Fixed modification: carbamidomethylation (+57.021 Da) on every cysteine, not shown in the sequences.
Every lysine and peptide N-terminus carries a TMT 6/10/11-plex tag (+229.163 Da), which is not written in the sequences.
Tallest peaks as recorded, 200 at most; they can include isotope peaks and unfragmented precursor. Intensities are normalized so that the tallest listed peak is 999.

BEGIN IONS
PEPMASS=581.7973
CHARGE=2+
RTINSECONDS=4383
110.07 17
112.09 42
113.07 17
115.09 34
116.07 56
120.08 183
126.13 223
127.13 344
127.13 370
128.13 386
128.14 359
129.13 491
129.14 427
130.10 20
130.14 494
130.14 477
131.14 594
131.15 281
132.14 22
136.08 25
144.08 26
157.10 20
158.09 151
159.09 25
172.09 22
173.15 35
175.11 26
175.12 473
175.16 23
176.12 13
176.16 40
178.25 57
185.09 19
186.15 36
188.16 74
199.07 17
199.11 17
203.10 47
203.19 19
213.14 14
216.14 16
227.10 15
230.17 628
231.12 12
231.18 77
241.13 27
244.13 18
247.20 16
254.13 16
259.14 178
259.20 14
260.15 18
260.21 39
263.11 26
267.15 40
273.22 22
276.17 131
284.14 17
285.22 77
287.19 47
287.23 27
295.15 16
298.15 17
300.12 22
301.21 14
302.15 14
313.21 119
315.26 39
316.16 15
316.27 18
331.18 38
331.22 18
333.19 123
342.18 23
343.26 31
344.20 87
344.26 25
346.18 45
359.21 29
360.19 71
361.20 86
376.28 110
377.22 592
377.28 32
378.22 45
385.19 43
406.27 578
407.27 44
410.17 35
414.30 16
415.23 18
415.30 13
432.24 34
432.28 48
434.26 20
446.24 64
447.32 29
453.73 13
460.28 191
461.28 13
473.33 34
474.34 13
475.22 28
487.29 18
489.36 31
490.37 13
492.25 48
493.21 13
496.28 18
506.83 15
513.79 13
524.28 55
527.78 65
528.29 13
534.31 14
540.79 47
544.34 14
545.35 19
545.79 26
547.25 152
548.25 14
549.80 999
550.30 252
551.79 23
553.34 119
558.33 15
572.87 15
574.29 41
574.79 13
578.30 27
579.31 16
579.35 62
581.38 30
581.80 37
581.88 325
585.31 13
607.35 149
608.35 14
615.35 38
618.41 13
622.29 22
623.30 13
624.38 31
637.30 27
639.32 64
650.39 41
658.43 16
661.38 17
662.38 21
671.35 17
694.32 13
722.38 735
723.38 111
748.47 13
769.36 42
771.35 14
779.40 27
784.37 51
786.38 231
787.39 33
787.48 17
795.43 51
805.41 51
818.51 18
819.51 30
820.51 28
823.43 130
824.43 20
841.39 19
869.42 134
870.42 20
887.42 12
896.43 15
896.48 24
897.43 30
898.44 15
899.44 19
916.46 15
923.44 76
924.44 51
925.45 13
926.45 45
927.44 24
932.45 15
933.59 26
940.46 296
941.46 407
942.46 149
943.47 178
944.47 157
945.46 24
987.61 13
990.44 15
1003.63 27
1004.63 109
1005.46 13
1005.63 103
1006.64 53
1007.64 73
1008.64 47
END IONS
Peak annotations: y1 +R 175.12 | y2 +T 276.17 | y3 +T 377.22 | y4 +D 492.25 | y5 +F 639.32 | b2 +M[Oxidation]F 524.28 | b3 +F 671.35 | b4 +D 786.38 | b5 +T 887.42 | y1-17 158.09 | y2-17 259.14 | y3-18 359.21 | y3-17 360.19 | y4-17 475.22 | y5-17 622.29 | y6-17 769.36 | y6-17^2 385.19 | b2-64 460.28 | b3-64 607.35 | b4-64 722.38 | b5-64 823.43 | b5-18 869.42 | a2 496.28 | p-64^2 549.80 | p^2 581.80 | internal FFD 410.17 | immonium R-17 112.09 | immonium F 120.08 | cleaved tag 230.17 | reporter ion 126.13 | reporter ion 127.13 | reporter ion 127.13 | reporter ion 128.13 | reporter ion 128.14 | reporter ion 129.13 | reporter ion 129.14 | reporter ion 130.14 | reporter ion 130.14 | reporter ion 131.14 | reporter ion 131.15 | reporter ion isotope 132.14 | y1 isotope 176.12 | cleaved tag isotope 231.18 | y3 isotope 378.22 | b2-64 isotope 461.28 | p-64^2 isotope 550.30 | b3-64 isotope 608.35 | y5-17 isotope 623.30 | b4-64 isotope 723.38 | b4 isotope 787.39 | b5-64 isotope 824.43 | b5-18 isotope 870.42
Putative IDs:
1. M[Oxidation]FFDTTR (0.99)
Mods: oxidation on M1
Precursor error: +9.4 ppm
Bonds covered: 5 of 6
Stretches of unproven order: M1-F2

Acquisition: This one is from Desulfitobacterium hafniense DCB-2. Experimental condition: strain: DCB-2; material: cells; extract: OFF-Gel peptide fraction; fraction: 07. The enzyme used for digestion was trypsin. Mass spectrometer: Orbitrap Fusion Lumos. Fragmentation method: HCD.